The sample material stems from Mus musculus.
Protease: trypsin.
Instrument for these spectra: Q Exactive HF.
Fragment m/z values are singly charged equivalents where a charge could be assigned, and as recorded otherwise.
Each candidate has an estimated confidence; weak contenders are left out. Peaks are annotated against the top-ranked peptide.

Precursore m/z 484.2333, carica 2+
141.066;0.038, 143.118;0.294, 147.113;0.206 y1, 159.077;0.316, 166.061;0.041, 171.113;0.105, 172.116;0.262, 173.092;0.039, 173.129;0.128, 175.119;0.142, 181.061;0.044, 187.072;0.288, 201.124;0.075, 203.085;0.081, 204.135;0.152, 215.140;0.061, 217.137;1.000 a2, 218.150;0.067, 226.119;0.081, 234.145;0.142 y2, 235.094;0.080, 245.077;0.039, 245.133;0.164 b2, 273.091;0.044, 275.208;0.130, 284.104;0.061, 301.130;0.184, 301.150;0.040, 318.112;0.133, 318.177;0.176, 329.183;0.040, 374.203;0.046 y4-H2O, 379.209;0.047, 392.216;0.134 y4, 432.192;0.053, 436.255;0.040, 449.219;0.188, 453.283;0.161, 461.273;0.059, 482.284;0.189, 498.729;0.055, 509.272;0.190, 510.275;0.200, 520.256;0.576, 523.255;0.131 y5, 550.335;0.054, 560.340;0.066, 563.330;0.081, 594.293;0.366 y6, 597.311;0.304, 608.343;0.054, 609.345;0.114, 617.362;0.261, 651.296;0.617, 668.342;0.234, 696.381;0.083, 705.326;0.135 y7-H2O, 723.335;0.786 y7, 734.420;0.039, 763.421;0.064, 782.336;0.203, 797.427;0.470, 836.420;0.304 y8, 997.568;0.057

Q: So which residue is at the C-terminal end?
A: Residue: lysine (K).

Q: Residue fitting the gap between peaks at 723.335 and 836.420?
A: Observed difference: 113.085. Matching residue: leucine or isoleucine (L/I). Residue mass: 113.084.

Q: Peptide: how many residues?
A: Length: 9 residues.

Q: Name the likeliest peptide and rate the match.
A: MLEAMGTSK (confidence 99%)

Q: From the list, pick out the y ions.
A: y1, y2, y4, y5, y6, y7 and y8.

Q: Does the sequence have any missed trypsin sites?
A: No missed sites.